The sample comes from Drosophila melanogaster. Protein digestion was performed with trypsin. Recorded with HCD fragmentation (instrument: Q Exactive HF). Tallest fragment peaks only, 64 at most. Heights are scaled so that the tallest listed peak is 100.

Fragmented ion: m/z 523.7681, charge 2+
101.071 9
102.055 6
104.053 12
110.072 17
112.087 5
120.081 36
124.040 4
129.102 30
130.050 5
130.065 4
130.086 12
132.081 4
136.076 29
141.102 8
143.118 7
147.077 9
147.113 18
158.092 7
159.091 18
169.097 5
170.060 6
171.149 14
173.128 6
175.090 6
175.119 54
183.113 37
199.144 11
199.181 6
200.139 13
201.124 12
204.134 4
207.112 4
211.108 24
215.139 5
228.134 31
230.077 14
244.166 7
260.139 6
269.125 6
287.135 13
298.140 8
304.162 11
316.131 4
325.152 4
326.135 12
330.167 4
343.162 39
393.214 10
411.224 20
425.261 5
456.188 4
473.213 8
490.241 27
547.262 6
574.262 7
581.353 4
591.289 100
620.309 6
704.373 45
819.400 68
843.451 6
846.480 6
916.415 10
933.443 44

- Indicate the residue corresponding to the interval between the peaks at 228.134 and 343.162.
  The peaks are 115.028 apart, matching aspartate (D) with residue mass 115.027.

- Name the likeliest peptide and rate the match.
  LNDITWER, very high, 99%

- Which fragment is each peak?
  immonium E at 102.055 | immonium R-NH3 at 112.087 | y1-NH3 at 158.092 | immonium W at 159.091 | y1 at 175.119 | a2 at 200.139 | b2-NH3 at 211.108 | internal IT at 215.139 | b2 at 228.134 | internal ND at 230.077 | y2-NH3 at 287.135 | y2 at 304.162 | internal WE at 316.131 | b3-H2O at 325.152 | b3-NH3 at 326.135 | internal DIT at 330.167 | b3 at 343.162 | y3-NH3 at 473.213 | y3 at 490.241 | y4-NH3 at 574.262 | y4 at 591.289 | y5 at 704.373 | y6 at 819.400 | y7-NH3 at 916.415 | y7 at 933.443

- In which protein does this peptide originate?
  Vitellogenin-3 (Yp3, P06607), residues 45 to 52; the same sequence is also encoded elsewhere (other genes: 1).

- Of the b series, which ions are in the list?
  b2 and b3.